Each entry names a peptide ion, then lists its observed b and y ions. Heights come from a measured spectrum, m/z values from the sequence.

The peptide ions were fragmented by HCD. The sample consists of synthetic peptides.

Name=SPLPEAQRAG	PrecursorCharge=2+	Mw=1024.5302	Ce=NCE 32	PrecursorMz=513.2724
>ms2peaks
185.092(26.9%) = b2
298.176(7.9%) = b3
303.178(1.0%) = y3
364.688(29.2%) = y7 2+
395.229(0.6%) = b4
421.230(3.1%) = y8 2+
431.236(2.0%) = y4
469.756(0.7%) = y9 2+
502.273(12.8%) = y5
631.316(10.5%) = y6
728.369(100.0%) = y7
841.453(19.0%) = y8
938.505(0.4%) = y9
$$$$

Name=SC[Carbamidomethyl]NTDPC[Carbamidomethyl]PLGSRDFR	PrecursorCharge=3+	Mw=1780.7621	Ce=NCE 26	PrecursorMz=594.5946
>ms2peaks
175.119(3.8%) = y1
248.070(31.3%) = b2
322.187(23.3%) = y2
362.113(3.2%) = b3
369.188(1.0%) = y6 2+
463.161(4.6%) = b4
474.257(2.9%) = y8 2+
554.272(1.7%) = y9 2+
578.188(7.3%) = b5
602.798(100.0%) = y10 2+
660.312(17.3%) = y11 2+
710.836(19.4%) = y12 2+
730.798(2.1%) = b13 2+
737.369(2.8%) = y6
767.857(66.9%) = y13 2+
$$$$

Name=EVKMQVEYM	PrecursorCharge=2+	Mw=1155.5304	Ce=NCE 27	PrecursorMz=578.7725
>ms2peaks
150.058(68.4%) = y1
229.118(11.0%) = b2
313.122(100.0%) = y2
422.715(5.1%) = b7 2+
504.247(4.6%) = b8 2+
616.312(37.4%) = b5
715.381(17.8%) = b6
844.423(60.1%) = b7
928.427(20.5%) = y7
1007.487(11.6%) = b8
$$$$

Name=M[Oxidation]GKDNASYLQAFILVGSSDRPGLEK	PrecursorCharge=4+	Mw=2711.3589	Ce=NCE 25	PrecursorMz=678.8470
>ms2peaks
147.113(2.5%) = y1
276.155(0.9%) = y2
317.137(1.1%) = b6 2+
360.653(6.9%) = b7 2+
442.184(20.9%) = b8 2+
494.757(3.1%) = y9 2+
498.726(20.1%) = b9 2+
506.616(2.0%) = y14 3+
523.267(16.0%) = y10 2+
543.314(1.7%) = y5
562.229(1.8%) = b5
562.756(29.3%) = b10 2+
572.801(24.3%) = y11 2+
572.981(6.0%) = y16 3+
598.274(28.1%) = b11 2+
610.676(10.8%) = y17 3+
629.344(46.0%) = y12 2+
633.266(9.7%) = b6
665.030(2.4%) = y18 3+
671.808(9.9%) = b12 2+
685.886(45.2%) = y13 2+
699.415(3.9%) = y6
720.298(21.5%) = b7
728.350(3.9%) = b13 2+
759.420(84.8%) = y14 2+
794.938(100.0%) = y15 2+
858.968(92.2%) = y16 2+
883.361(41.7%) = b8
901.474(1.8%) = y8
915.510(25.4%) = y17 2+
988.506(4.8%) = y9
996.445(11.9%) = b9
997.041(7.2%) = y18 2+
1040.557(2.7%) = y19 2+
1045.527(11.9%) = y10
1124.504(1.6%) = b10
1144.596(6.3%) = y11
1195.541(1.4%) = b11
1257.680(3.4%) = y12
1370.764(1.1%) = y13
$$$$

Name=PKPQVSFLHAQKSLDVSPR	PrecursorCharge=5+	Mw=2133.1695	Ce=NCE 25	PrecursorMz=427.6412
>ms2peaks
136.589(3.7%) = y2 2+
175.119(11.7%) = y1
180.106(6.4%) = y3 2+
226.155(22.0%) = b2
229.640(4.3%) = y4 2+
272.172(52.9%) = y2
275.671(3.8%) = b5 2+
287.153(1.4%) = y5 2+
319.187(1.6%) = b6 2+
343.695(1.2%) = y6 2+
345.531(23.8%) = b9 3+
359.204(100.0%) = y3
367.540(2.6%) = y10 3+
369.210(3.7%) = b10 3+
387.211(1.8%) = y7 2+
392.721(3.9%) = b7 2+
411.896(2.1%) = b11 3+
413.226(32.8%) = y11 3+
449.263(7.1%) = b8 2+
450.921(8.1%) = y12 3+
451.259(13.0%) = y8 2+
451.266(13.0%) = b4
454.594(2.6%) = b12 3+
458.272(64.2%) = y4
483.605(3.9%) = b13 3+
499.944(10.5%) = y13 3+
515.288(8.3%) = y9 2+
517.793(3.3%) = b9 2+
521.300(8.3%) = b14 3+
528.955(47.1%) = y14 3+
550.807(28.2%) = y10 2+
553.311(1.3%) = b10 2+
559.642(14.6%) = b15 3+
561.977(12.2%) = y15 3+
573.299(37.2%) = y5
592.665(1.5%) = b16 3+
617.341(4.2%) = b11 2+
619.336(9.6%) = y11 2+
637.015(1.8%) = y17 3+
637.367(2.3%) = b6
675.878(2.9%) = y12 2+
686.383(5.5%) = y6
724.904(2.5%) = b13 2+
773.415(7.5%) = y7
781.446(2.6%) = b14 2+
784.435(4.5%) = b7
792.928(1.8%) = y14 2+
901.510(2.2%) = y8
$$$$

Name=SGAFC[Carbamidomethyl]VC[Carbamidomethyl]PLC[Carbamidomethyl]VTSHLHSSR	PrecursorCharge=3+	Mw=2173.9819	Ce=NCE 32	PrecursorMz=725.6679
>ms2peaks
145.061(24.2%) = b2
175.119(9.3%) = y1
216.098(41.4%) = b3
349.183(9.5%) = y3
363.166(6.2%) = b4
486.242(28.7%) = y4
592.285(33.4%) = y10 2+
599.326(9.8%) = y5
648.828(10.7%) = y11 2+
697.354(89.4%) = y12 2+
736.385(8.6%) = y6
777.369(100.0%) = y13 2+
823.417(23.6%) = y7
826.903(10.5%) = y14 2+
906.919(19.5%) = y15 2+
924.465(48.4%) = y8
1023.533(24.9%) = y9
1183.564(36.9%) = y10
1296.648(9.4%) = y11
1393.700(44.4%) = y12
$$$$

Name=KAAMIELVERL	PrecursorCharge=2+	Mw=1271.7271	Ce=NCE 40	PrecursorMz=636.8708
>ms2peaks
132.102(13.7%) = y1
200.139(20.7%) = b2
271.176(41.3%) = b3
288.203(39.3%) = y2
402.217(18.2%) = b4
417.246(11.2%) = y3
515.301(5.0%) = b5
516.314(36.3%) = y4
629.398(54.2%) = y5
644.344(2.8%) = b6
757.428(4.1%) = b7
758.441(100.0%) = y6
871.525(58.9%) = y7
985.539(2.0%) = b9
1002.565(40.0%) = y8
1073.602(75.0%) = y9
1144.639(65.1%) = y10
$$$$

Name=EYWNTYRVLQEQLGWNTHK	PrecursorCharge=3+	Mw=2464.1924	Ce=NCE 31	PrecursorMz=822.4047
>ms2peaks
147.113(42.6%) = y1
284.172(34.8%) = y2
293.113(18.8%) = b2
371.685(12.8%) = y6 2+
479.193(12.4%) = b3
499.262(17.2%) = y4
556.778(10.5%) = y9 2+
685.342(26.8%) = y5
742.363(100.0%) = y6
855.447(60.6%) = y7
886.466(28.4%) = y14 2+
936.989(44.7%) = y15 2+
994.011(88.1%) = y16 2+
1013.448(13.6%) = b7
1087.051(57.3%) = y17 2+
1112.548(36.2%) = y9
1225.600(20.4%) = b9
1353.659(18.0%) = b10
1610.760(12.0%) = b12
$$$$

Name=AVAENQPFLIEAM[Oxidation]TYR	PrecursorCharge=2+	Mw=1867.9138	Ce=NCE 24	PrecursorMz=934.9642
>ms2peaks
171.113(2.9%) = b2
175.119(3.4%) = y1
371.193(4.8%) = b4
439.230(4.4%) = y3
485.235(9.9%) = b5
613.294(32.6%) = b6
657.302(9.6%) = y5
749.872(2.6%) = y12 2+
786.345(31.1%) = y6
814.393(3.0%) = y13 2+
849.911(11.2%) = y14 2+
899.429(25.5%) = y7
899.446(25.5%) = y15 2+
970.499(5.3%) = b9
1012.513(5.3%) = y8
1083.583(3.9%) = b10
1159.582(3.1%) = y9
1256.634(100.0%) = y10
1384.693(4.5%) = y11
1498.736(3.7%) = y12
$$$$

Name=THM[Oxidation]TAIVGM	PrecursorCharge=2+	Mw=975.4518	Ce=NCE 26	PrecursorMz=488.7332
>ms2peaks
150.058(53.5%) = y1
207.080(91.5%) = y2
279.621(4.5%) = b5 2+
306.148(31.0%) = y3
336.163(4.1%) = b6 2+
385.697(4.7%) = b7 2+
386.149(5.3%) = b3
487.197(5.2%) = b4
558.234(40.3%) = b5
671.318(100.0%) = b6
770.387(69.5%) = b7
827.408(24.1%) = b8
$$$$